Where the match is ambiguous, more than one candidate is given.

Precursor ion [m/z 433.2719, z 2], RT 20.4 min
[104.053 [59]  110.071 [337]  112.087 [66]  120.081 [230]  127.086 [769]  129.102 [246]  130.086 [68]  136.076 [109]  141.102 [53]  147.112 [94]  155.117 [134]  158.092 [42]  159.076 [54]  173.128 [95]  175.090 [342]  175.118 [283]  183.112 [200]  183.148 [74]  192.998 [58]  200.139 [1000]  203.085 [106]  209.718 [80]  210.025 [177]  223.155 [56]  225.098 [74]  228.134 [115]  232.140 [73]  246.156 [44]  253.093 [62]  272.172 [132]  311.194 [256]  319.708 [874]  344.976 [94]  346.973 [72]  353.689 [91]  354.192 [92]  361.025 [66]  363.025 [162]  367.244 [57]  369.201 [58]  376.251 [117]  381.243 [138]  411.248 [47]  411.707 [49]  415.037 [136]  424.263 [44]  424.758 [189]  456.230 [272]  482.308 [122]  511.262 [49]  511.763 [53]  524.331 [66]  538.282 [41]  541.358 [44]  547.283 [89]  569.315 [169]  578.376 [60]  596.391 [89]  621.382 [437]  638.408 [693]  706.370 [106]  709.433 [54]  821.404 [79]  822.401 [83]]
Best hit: NLPIRPR
Confidence in the match: 0.95
Formula: C38H68N14O9
Error: -0.1 ppm
Backbone bonds with an ion: 5 of 6
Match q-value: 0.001
Neutral mass: 864.529 Da
Peak annotations:
175.118 → y1+
272.172 → y2+
541.358 → y4+
638.408 → y5+
319.708 → y5++
376.251 → y6++
228.134 → b2+
158.092 → y1-NH3+
411.248 → y3-NH3+
524.331 → y4-NH3+
621.382 → y5-NH3+
311.194 → y5-NH3++
200.139 → a2+
424.263 → p-H2O++
424.758 → p-NH3++
367.244 → int. PIR
112.087 → imm(R-NH3)
Likely co-fragmented peptide: AMASIDHISHGR (3+), giving b2+ 203.085, y2+ 232.140, y3+ 369.201, y4+ 456.230, y5+ 569.315, y6+ 706.370, y7+ 821.404

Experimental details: The protein sample was treated with trypsin for digestion. Acquisition instrument: Q Exactive HF.